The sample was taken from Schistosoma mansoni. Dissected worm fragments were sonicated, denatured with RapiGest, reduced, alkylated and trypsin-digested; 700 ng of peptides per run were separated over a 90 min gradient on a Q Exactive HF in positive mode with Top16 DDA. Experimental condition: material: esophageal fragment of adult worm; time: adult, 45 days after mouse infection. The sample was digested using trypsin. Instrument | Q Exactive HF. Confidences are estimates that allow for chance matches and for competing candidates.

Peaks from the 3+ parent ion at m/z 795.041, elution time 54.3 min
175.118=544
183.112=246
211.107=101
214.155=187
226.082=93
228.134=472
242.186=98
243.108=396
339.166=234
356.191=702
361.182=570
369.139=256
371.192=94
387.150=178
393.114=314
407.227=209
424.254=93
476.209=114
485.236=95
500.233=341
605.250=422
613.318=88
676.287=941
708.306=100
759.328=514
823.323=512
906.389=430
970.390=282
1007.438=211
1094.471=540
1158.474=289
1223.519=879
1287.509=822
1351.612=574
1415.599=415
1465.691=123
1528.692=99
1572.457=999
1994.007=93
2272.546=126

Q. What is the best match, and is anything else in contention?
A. INQLEEQLKESTFM(+15.99)AEDADR
Estimated confidence: 0.99
Alternatives: nothing close

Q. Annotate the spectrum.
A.
  175.118 y1
  211.107 b2-NH3
  228.134 b2
  242.186 internal LK
  243.108 internal NQ
  339.166 b3-NH3
  356.191 b3
  361.182 y3
  369.139 internal EEQ-H2O
  371.192 internal QLE
  387.150 internal EEQ
  476.209 y4
  485.236 internal NQLE
  500.233 internal QLEE
  605.250 y5
  613.318 b10²⁺
  676.287 y6
  708.306 y12²⁺
  759.328 y7-CH4SO
  823.323 y7
  906.389 y8-CH4SO
  970.390 y8
  1007.438 y9-CH4SO
  1094.471 y10-CH4SO
  1158.474 y10
  1223.519 y11-CH4SO
  1287.509 y11
  1351.612 y12-CH4SO
  1415.599 y12
  1528.692 y13

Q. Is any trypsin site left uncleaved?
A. n = 1; after K9.

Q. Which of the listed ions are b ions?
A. b2, b3 and b10.

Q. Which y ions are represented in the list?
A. y1, y3, y4, y5, y6, y7, y8, y10, y11, y12 and y13.